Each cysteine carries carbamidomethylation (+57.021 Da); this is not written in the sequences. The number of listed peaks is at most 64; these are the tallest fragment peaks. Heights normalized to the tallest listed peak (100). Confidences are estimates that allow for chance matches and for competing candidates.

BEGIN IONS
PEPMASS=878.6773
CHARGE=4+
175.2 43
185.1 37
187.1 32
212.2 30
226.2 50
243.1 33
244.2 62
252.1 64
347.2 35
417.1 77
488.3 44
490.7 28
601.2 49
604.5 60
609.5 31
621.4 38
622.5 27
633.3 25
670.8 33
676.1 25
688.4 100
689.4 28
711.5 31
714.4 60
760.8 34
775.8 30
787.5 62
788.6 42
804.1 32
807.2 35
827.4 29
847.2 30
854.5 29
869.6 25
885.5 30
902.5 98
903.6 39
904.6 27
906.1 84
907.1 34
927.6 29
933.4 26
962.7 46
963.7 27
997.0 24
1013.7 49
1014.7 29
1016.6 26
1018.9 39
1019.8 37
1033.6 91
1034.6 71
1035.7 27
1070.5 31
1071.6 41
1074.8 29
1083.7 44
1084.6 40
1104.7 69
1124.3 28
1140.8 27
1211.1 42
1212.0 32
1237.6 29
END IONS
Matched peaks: y1 +R = 175.2, y4++ +QLA = 244.2, y5 +N = 601.2, y6 +S = 688.4, y7 +V = 787.5, y8 +D = 902.5, y9 +M = 1033.6, b2 +HN = 252.1, b9 = 1070.5, b15++ = 906.1, b16++ +I = 962.7, b17++ +L = 1018.9, b18++ +E = 1083.7, b19++ +N = 1140.8, b21+++ +QA = 827.4, y9-NH3 = 1016.6, b18-H2O++ = 1074.8, y6 iso1 = 689.4, y8 iso1 = 903.6, y9 iso1 = 1034.6
Ranked matches: {"HNLCGETEEEKIRVDILENQAMDVSNQLAR": 0.99}
Monoisotopic mass: 3510.6831 Da | Bond coverage: 14 of 29 | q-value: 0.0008 | Precursor neutral mass: 3510.680 Da | Order not shown by the fragments: H1-N2, L3-E9, E10-D15, Q20-A21, Q27-A29

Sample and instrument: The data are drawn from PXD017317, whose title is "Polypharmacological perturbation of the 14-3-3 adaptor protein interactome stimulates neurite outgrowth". organism=Rattus norvegicus. The study asks how semisynthetic fusicoccin-A derivatives, which promote neurite outgrowth, change the 14-3-3 protein interactome in neurons. Lysates of cultured rat cortical neurons were pulled down with GST-14-3-3 epsilon (wild type or the K49E binding mutant) in the presence of fusicoccin-A, FC-NCPC or ethanol vehicle, and the bound proteins were identified by LC-MS/MS. Sample details: material: cortical neuron lysate; time: 7 days in vitro; extract: GST-14-3-3 epsilon pull-down. Cleavage enzyme: trypsin. The experiment used Orbitrap Fusion as its mass spectrometer. Fragment masses are of low resolution, good to about 0.5 m/z.